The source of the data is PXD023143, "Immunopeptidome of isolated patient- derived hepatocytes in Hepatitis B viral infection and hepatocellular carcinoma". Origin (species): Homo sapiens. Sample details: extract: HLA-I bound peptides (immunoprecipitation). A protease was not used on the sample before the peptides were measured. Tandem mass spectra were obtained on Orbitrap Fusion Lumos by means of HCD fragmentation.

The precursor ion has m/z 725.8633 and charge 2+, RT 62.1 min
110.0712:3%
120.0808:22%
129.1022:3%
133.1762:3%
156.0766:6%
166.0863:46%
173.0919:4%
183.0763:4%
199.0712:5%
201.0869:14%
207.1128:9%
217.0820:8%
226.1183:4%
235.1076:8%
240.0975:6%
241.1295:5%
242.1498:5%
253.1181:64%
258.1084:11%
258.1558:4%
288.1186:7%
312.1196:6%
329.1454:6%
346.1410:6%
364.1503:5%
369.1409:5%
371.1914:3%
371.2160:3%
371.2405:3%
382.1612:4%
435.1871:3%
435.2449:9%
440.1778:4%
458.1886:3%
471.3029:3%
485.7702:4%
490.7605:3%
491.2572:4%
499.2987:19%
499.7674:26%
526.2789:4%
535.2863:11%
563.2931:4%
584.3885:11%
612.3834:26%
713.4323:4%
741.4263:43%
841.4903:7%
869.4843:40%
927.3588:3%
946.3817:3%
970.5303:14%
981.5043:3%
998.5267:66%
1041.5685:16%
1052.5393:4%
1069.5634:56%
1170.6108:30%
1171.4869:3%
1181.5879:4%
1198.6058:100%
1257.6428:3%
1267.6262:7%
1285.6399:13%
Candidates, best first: {"TRLQLEQEAESF": 0.99}
Mods: none; Calculated mass: 1449.7100 Da; Bond coverage: 10 of 11; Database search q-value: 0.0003; Protein match: Cysteine/serine-rich nuclear protein 1 (CSRNP1, Q96S65); Position in protein: 298-309; Organism: Homo sapiens; Precursor neutral mass: 1449.712 Da; Residues the ladder does not order: T1-R2
Peak labels:
110.0712:3% <?>
120.0808:22% <imm(F)>
129.1022:3% <?>
133.1762:3% <?>
156.0766:6% <?>
166.0863:46% <y1>
173.0919:4% <int(EA-CO)>
183.0763:4% <int(EA-H2O)>
199.0712:5% <int(ES-H2O)>
201.0869:14% <int(EA)>
207.1128:9% <?>
217.0820:8% <int(ES)>
226.1183:4% <?>
235.1076:8% <y2-H2O>
240.0975:6% <int(EQ-H2O)>
241.1295:5% <b2-NH3>
242.1498:5% <int(LQ)>
253.1181:64% <y2>
258.1084:11% <int(EQ)>
258.1558:4% <b2>
288.1186:7% <int(AES)>
312.1196:6% <?>
329.1454:6% <int(QEA)>
346.1410:6% <?>
364.1503:5% <y3-H2O>
369.1409:5% <?>
371.1914:3% <int(QLE)>
371.2160:3% <b6 2+>
371.2405:3% <b3>
382.1612:4% <y3>
435.1871:3% <y4-H2O>
435.2449:9% <b7 2+>
440.1778:4% <?>
458.1886:3% <int(EQEA)>
471.3029:3% <a4>
485.7702:4% <?>
490.7605:3% <b8-H2O 2+>
491.2572:4% <b8-NH3 2+>
499.2987:19% <b4>
499.7674:26% <b8 2+>
526.2789:4% <b9-H2O 2+>
535.2863:11% <b9 2+>
563.2931:4% <?>
584.3885:11% <a5>
612.3834:26% <b5>
713.4323:4% <a6>
741.4263:43% <b6>
841.4903:7% <a7>
869.4843:40% <b7>
927.3588:3% <?>
946.3817:3% <?>
970.5303:14% <a8>
981.5043:3% <b8-NH3>
998.5267:66% <b8>
1041.5685:16% <a9>
1052.5393:4% <b9-NH3>
1069.5634:56% <b9>
1170.6108:30% <a10>
1171.4869:3% <?>
1181.5879:4% <b10-NH3>
1198.6058:100% <b10>
1257.6428:3% <a11>
1267.6262:7% <b11-H2O>
1285.6399:13% <b11>